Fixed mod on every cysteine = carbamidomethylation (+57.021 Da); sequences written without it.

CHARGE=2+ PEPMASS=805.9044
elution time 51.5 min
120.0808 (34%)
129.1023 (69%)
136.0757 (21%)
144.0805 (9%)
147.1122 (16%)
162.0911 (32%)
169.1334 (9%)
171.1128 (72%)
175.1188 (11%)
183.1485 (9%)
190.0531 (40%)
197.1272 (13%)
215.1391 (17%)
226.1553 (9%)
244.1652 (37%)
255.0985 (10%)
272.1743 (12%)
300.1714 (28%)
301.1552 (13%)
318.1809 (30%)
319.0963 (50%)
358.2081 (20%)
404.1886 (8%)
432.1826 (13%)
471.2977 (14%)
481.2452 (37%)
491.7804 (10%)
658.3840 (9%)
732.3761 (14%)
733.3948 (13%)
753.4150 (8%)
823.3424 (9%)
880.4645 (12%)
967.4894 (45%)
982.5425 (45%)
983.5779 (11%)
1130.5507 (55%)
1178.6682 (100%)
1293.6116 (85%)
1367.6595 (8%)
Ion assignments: 120.0808: Imm-F, 129.1023: y1-H2O, 136.0757: Imm-Y, 147.1122: y1, 162.0911: a1, 226.1553: y2-H2O, 244.1652: y2, 300.1714: b2-H2O, 301.1552: b2-NH3, 318.1809: b2, 358.2081: y3, 471.2977: y4, 481.2452: b3, 733.3948: y6, 880.4645: y7, 967.4894: y8, 1130.5507: y9, 1293.6116: y10
Rank 1: (ac)-FKYYSFFDLNPK
Posterior probability: 90%
Other contenders: nothing close
Mods: acetylation on the N-terminus; Monoisotopic mass: 1609.7817 Da; Precursor error: +7.8 ppm; Explained intensity: 54%; Cleavages seen: 9 of 11; Order taken from the database: F1-K2, F7-D8

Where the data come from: organism=Homo sapiens. Proteins were digested with trypsin. Precursor fragmentation: HCD.